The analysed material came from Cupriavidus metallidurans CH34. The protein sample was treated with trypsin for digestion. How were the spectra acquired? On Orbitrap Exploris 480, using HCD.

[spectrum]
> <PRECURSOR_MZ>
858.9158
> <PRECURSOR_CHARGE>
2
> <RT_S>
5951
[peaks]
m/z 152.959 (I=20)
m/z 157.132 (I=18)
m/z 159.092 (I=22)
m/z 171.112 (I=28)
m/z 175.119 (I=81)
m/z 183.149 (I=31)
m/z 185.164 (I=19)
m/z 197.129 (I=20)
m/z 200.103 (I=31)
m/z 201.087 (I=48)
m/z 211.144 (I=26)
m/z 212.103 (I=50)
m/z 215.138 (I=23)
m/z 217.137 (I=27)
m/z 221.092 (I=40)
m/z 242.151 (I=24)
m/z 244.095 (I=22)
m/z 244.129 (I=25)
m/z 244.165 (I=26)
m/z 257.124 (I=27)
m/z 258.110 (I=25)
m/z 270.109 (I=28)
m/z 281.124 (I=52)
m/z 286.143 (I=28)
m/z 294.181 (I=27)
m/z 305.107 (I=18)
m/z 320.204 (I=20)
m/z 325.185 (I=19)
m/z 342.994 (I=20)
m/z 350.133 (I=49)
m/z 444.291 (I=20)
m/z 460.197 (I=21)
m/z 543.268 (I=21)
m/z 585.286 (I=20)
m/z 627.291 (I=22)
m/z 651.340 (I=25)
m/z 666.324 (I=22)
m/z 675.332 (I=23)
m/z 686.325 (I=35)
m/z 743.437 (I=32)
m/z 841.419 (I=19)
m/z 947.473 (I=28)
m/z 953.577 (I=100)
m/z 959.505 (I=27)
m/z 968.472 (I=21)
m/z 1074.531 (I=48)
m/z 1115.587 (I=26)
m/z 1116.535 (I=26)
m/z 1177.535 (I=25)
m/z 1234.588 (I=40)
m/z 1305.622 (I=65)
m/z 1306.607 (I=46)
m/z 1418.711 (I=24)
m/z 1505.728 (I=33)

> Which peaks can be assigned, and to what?
175.12 y1 +R
959.51 y8
1074.53 y9 +D
1234.59 y10 +C[Carbamidomethyl]
1305.62 y11 +A
1418.71 y12 +L
1505.73 y13 +S
212.10 b2 +NP
281.12 b3-H2O

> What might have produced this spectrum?
NPSLAC[Carbamidomethyl]DDINTLLDR
How sure: 99%
Other contenders: n/a

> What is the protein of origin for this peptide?
Transcriptional regulator, MerR-family (pbrR3, Q1LHP8), residues 77 to 91.